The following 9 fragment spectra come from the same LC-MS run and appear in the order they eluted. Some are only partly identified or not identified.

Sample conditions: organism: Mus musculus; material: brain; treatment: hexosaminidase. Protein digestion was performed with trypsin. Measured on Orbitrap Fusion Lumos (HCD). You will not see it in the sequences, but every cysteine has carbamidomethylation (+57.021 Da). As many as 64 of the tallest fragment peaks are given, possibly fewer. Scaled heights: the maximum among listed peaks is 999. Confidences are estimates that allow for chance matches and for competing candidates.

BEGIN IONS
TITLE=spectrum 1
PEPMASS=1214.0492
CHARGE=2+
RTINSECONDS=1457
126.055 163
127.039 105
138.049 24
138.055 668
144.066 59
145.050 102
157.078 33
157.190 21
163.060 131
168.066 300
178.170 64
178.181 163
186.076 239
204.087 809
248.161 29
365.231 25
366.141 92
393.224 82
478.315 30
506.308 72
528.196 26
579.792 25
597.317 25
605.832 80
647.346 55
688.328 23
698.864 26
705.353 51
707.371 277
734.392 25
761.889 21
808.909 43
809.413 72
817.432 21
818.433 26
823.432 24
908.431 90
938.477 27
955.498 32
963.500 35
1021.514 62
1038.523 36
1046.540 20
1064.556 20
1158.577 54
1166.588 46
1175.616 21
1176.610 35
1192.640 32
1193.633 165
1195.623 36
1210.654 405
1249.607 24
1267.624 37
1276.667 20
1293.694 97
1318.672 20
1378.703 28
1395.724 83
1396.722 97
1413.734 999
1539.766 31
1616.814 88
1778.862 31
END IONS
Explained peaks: 248.161 (y2 +TK); 705.353 (y6); 818.433 (y7 +I); 955.498 (y8 +H); 393.224 (b4); 506.308 (b5 +I); 734.392 (b7 +NN); 963.500 (b9 +TQ); 1064.556 (b10 +T); 688.328 (y6-NH3); 938.477 (y8-NH3); 817.432 (b8-H2O); 1046.540 (b10-H2O); 365.231 (a4); 478.315 (a5); 138.055 (HexNAc fragment); 144.066 (HexNAc fragment); 168.066 (HexNAc-2H2O); 186.076 (HexNAc-H2O); 204.087 (HexNAc); 366.141 (HexHexNAc); 528.196 (Hex2HexNAc); 605.832 (Y0(2+)); 707.371 (Y1(2+)); 808.909 (Y2(2+)); 1210.654 (Y0); 1413.734 (Y1); 1616.814 (Y2); 1778.862 (Y3); 809.413 (Y2(2+) isotope)
Possible peptides:
- VGVHIN[Glycan:HexNAc2Hex5]NTQTK	90%

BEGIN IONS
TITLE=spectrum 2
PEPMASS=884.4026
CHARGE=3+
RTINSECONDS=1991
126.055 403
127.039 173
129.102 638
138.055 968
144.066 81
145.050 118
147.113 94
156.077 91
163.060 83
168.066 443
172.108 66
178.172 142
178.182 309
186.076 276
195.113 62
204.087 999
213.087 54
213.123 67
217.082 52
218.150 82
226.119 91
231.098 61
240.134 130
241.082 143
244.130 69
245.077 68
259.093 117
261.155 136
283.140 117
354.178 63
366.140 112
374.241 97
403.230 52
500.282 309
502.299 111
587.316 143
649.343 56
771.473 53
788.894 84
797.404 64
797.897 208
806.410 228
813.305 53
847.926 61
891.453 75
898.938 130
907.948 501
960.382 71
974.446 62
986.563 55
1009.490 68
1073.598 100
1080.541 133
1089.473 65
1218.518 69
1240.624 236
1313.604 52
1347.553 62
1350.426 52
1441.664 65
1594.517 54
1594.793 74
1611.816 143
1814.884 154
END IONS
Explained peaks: 147.113 (y1 +K); 261.155 (y2 +N); 374.241 (y3 +I); 502.299 (y4 +Q); 771.473 (y7 +GLV); 986.563 (y10 +SGA); 1073.598 (y11 +S); 129.102 (y1-H2O); 244.130 (y2-NH3); 138.055 (HexNAc fragment); 144.066 (HexNAc fragment); 168.066 (HexNAc-2H2O); 186.076 (HexNAc-H2O); 204.087 (HexNAc); 366.140 (HexHexNAc); 806.410 (Y0(2+)); 907.948 (Y1(2+)); 1009.490 (Y2(2+)); 1611.816 (Y0); 1814.884 (Y1)
Possible peptides:
- EASNHSSGAGLVQINK plus an N-glycan near 1038 Da; its composition is open, taking the precursor as the M+1 isotope peak	90%

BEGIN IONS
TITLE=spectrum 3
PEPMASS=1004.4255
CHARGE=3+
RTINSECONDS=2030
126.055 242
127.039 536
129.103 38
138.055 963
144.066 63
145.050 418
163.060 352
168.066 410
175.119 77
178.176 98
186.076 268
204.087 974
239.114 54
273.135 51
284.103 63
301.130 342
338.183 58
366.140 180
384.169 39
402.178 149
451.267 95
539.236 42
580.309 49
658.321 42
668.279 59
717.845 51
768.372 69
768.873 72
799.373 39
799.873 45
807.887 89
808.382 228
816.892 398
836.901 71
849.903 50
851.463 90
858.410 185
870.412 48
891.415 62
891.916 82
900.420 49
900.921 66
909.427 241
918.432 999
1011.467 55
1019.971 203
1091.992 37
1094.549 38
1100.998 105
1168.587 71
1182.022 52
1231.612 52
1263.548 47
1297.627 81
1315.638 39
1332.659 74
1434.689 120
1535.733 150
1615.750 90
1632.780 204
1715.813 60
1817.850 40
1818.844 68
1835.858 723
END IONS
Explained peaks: 175.119 (y1 +R); 338.183 (y2 +Y); 451.267 (y3 +I); 580.309 (y4 +E); 851.463 (y7 +GTL); 1094.549 (y9 +EN); 1231.612 (y10 +H); 1332.659 (y11 +T); 301.130 (b2 +YH); 402.178 (b3 +T); 539.236 (b4 +H); 668.279 (b5 +E); 1315.638 (y11-NH3); 658.321 (y11-NH3(2+)); 384.169 (b3-H2O); 273.135 (a2); 138.055 (HexNAc fragment); 144.066 (HexNAc fragment); 168.066 (HexNAc-2H2O); 186.076 (HexNAc-H2O); 204.087 (HexNAc); 366.140 (HexHexNAc); 816.892 (Y0(2+)); 918.432 (Y1(2+)); 1019.971 (Y2(2+)); 1100.998 (Y3(2+)); 1182.022 (Y4(2+)); 1632.780 (Y0); 1835.858 (Y1); 239.114 (HT internal)
Possible peptides:
- YHTHEN[Glycan:HexNAc2Hex6]GTLEIYR	90%

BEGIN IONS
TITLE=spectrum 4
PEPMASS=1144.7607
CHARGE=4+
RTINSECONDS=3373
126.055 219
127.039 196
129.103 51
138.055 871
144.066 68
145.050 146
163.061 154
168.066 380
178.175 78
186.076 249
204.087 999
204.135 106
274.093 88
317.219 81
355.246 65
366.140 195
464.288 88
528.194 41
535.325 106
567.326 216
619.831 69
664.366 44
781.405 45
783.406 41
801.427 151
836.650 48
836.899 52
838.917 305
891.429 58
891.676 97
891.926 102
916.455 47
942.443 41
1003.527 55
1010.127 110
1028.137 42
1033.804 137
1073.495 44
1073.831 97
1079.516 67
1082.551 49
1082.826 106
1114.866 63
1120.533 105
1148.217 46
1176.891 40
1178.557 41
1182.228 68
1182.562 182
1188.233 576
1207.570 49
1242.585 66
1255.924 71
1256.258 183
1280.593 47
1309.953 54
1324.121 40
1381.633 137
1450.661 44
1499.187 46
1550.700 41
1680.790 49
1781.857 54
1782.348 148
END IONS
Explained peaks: 204.135 (y2 +GK); 317.219 (y3 +L); 464.288 (y4 +F); 535.325 (y5 +A); 664.366 (y6 +E); 801.427 (y7 +H); 916.455 (y8 +D); 1079.516 (y9 +Y); 1207.570 (y10 +Q); 355.246 (b3 +VVR); 567.326 (b5 +PD); 783.406 (b7 +SE); 1082.551 (b10 +LGE); 619.831 (b11(2+) +R); 781.405 (b14(2+) +PPE); 838.917 (b15(2+) +D); 129.103 (y1-H2O); 1280.593 (y22-NH3(2+)); 138.055 (HexNAc fragment); 144.066 (HexNAc fragment); 168.066 (HexNAc-2H2O); 186.076 (HexNAc-H2O); 204.087 (HexNAc); 366.140 (HexHexNAc); 528.194 (Hex2HexNAc); 891.429 (Y1(4+)); 1120.533 (Y0(3+)); 1188.233 (Y1(3+)); 1255.924 (Y2(3+)); 1309.953 (Y3(3+)); 1781.857 (Y1(2+)); 891.676 (Y1(4+) isotope); 891.926 (Y1(4+) 2nd isotope); 1256.258 (Y2(3+) isotope); 1782.348 (Y1(2+) isotope)
Possible peptides:
- VVRPDSELGERPPEDN[Glycan:HexNAc2Hex5]QSFQYDHEAFLGK	90%

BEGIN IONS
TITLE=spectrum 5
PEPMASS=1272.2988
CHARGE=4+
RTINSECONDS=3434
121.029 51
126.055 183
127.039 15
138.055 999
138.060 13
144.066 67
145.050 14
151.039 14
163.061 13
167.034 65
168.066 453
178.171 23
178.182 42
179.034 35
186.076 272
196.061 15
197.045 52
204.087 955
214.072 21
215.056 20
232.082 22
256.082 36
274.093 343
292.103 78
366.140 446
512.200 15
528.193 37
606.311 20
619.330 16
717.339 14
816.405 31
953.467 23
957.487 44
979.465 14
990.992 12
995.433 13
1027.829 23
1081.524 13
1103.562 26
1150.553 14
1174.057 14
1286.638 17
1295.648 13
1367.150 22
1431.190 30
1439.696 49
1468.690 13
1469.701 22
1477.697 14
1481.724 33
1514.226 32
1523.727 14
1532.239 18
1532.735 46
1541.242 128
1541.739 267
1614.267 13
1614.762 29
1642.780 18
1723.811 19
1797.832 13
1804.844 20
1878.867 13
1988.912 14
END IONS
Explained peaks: 606.311 (y5); 1469.701 (y12); 717.339 (b6); 816.405 (b7 +V); 953.467 (b8 +H); 1081.524 (b10 +GA); 1295.648 (b12 +TI); 138.055 (HexNAc fragment); 144.066 (HexNAc fragment); 168.066 (HexNAc-2H2O); 186.076 (HexNAc-H2O); 204.087 (HexNAc); 274.093 (NeuAc-H2O); 292.103 (NeuAc); 366.140 (HexHexNAc); 512.200 (HexHexNAcFuc); 528.193 (Hex2HexNAc); 1027.829 (Y1(3+)); 1439.696 (Y0(2+)); 1541.242 (Y1(2+)); 1614.267 (Y1+Fuc(2+)); 1642.780 (Y2(2+)); 1723.811 (Y3(2+)); 1804.844 (Y4(2+)); 1541.739 (Y1(2+) isotope); 1614.762 (Y1+Fuc(2+) isotope)
Possible peptides:
- VFFGEHVHGATINFTMENQIHQHGK carrying about 2206 Da of N-glycan of unsettled composition, taking the precursor as the M+2 isotope peak	90%

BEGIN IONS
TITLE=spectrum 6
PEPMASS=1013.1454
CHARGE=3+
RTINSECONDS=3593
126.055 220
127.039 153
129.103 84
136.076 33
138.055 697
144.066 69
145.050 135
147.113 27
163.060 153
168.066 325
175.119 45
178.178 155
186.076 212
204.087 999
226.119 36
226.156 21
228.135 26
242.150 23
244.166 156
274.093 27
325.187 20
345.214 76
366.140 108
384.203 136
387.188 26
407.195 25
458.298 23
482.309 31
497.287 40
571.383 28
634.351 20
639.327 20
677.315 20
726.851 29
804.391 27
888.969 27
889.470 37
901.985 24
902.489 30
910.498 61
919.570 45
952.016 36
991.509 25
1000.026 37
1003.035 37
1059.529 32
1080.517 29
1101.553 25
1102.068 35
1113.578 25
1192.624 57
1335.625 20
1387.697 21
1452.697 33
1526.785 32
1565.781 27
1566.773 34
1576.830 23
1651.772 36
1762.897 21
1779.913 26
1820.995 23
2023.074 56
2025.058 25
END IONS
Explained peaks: 147.113 (y1 +K); 244.166 (y2 +P); 345.214 (y3 +T); 458.298 (y4 +L); 571.383 (y5 +L); 384.203 (b3 +VFH); 497.287 (b4 +I); 634.351 (b5 +H); 1576.830 (b13); 129.103 (y1-H2O); 226.156 (y2-H2O); 138.055 (HexNAc fragment); 144.066 (HexNAc fragment); 168.066 (HexNAc-2H2O); 186.076 (HexNAc-H2O); 204.087 (HexNAc); 366.140 (HexHexNAc); 910.498 (Y0(2+)); 1113.578 (Y2(2+)); 2023.074 (Y1)
Possible peptides:
- VFHIHN[Glycan:HexNAc2Hex5]ESWVLLTPK via the M+1 peak	90%

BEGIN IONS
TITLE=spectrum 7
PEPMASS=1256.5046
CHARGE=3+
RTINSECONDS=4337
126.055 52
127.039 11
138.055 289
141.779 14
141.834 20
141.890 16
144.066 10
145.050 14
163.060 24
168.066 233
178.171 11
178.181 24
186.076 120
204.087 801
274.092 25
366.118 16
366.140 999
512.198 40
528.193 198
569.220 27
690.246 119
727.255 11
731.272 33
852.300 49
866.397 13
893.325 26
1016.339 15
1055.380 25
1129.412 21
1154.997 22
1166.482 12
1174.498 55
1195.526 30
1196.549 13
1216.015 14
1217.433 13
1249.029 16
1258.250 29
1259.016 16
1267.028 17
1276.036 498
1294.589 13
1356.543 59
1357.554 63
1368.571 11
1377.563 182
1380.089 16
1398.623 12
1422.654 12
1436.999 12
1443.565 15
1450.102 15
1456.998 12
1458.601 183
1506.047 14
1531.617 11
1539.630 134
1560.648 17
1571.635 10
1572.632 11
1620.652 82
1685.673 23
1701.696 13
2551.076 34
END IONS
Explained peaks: 727.255 (b6); 1016.339 (b8 +CE); 1129.412 (b9 +L); 1356.543 (b11 +QV); 1443.565 (b12 +S); 1571.635 (b14 +GA); 1685.673 (b15 +N); 138.055 (HexNAc fragment); 144.066 (HexNAc fragment); 168.066 (HexNAc-2H2O); 186.076 (HexNAc-H2O); 204.087 (HexNAc); 366.140 (HexHexNAc); 528.193 (Hex2HexNAc); 1174.498 (Y0(2+)); 1276.036 (Y1(2+)); 1377.563 (Y2(2+)); 1458.601 (Y3(2+)); 1539.630 (Y4(2+)); 1620.652 (Y5(2+)); 2551.076 (Y1); 1357.554 (b11 isotope); 1572.632 (b14 isotope)
Possible peptides:
- DEGDYFCELQVSGANPMSSNK plus an N-glycan near 1420 Da; its composition is open	90%

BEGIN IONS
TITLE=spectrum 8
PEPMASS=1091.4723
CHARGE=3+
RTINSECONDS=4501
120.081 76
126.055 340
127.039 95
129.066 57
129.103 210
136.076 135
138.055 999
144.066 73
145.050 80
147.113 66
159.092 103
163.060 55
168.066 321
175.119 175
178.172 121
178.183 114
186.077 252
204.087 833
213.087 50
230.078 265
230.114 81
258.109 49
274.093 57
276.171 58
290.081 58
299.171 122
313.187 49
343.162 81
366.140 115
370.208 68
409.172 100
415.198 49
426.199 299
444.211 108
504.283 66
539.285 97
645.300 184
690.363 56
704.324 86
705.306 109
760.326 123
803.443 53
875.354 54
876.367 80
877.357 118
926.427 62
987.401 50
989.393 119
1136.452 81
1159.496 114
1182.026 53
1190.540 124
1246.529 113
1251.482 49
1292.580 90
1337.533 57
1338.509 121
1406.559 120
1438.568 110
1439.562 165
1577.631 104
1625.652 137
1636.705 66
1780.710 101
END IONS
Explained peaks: none
Possible peptides: none found

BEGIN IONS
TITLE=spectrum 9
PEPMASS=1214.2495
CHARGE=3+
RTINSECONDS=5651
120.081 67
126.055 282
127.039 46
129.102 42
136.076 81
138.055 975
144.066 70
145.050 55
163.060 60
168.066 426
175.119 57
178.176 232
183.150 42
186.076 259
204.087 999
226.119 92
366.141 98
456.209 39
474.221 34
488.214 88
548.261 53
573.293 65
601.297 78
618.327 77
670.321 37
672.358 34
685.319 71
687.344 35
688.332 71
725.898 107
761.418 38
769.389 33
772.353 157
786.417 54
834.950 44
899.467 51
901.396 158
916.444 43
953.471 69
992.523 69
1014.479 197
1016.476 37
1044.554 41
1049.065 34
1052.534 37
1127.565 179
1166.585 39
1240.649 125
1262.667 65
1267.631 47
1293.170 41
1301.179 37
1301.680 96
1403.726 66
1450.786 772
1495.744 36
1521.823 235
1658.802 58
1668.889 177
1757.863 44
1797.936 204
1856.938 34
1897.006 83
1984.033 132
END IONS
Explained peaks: none
Possible peptides: none found